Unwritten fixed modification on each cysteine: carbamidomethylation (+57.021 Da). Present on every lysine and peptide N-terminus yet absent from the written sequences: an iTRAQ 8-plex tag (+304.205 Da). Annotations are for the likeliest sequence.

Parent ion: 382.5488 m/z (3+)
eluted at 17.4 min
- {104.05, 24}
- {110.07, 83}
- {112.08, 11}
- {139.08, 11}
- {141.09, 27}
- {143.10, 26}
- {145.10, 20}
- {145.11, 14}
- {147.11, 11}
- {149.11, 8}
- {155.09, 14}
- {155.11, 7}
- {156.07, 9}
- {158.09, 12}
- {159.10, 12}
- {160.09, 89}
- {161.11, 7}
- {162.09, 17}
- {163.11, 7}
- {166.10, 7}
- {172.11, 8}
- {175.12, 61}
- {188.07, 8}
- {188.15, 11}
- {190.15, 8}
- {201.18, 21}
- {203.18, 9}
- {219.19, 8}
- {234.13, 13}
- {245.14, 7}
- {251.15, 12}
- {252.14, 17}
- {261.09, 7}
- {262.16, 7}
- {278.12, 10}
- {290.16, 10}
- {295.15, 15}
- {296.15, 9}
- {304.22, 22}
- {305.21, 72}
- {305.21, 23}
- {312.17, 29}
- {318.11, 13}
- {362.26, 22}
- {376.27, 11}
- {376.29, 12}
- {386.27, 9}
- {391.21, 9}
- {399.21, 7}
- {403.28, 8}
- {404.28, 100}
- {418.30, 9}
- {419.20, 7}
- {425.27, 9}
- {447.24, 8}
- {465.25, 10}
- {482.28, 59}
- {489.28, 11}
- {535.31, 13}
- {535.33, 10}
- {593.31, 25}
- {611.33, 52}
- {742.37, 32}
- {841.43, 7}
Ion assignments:
175.12 y1 +R
312.17 y2 +H
425.27 y3 +L
482.28 y4 +G
611.33 y5 +E
742.37 y6 +M
404.28 b1 +V
535.33 b2 +M
158.09 y1-NH3
295.15 y2-NH3
465.25 y4-NH3
593.31 y5-H2O
376.29 a1
251.15 internal-LH
261.09 internal-ME
318.11 internal-MEG
104.05 imm M
110.07 imm H
Best candidate: VMEGLHR
Probability correct: 99%
Competing matches: none found
Modifications: only the fixed ones; Formula: C42[13C]7H84N15[15N]O13S; Explained intensity: 45%; Bonds covered: 6 of 6; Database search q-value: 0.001; Protein: UDP-glucose:glycoprotein glucosyltransferase 1 (Uggt1, Q6P5E4); Location: 420-426; Protein's organism: Mus musculus; Observed mass: 1144.625 Da; Order not fixed by the main ion series: none

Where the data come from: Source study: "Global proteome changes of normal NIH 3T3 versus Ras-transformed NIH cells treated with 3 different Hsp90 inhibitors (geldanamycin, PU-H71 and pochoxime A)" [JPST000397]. Organism(s): Mus musculus. Sample conditions: material: cultured fibroblast cells; time: 24 h treatment; medium: DMEM with 10% fetal bovine serum; mixed in run: normal NIH-3T3 and Ras-transformed NIH-3T3 cells treated with vehicle (DMSO), geldanamycin, PU-H71 or pochoxime A. Protein cleavage by trypsin. Instrument = TripleTOF 5600.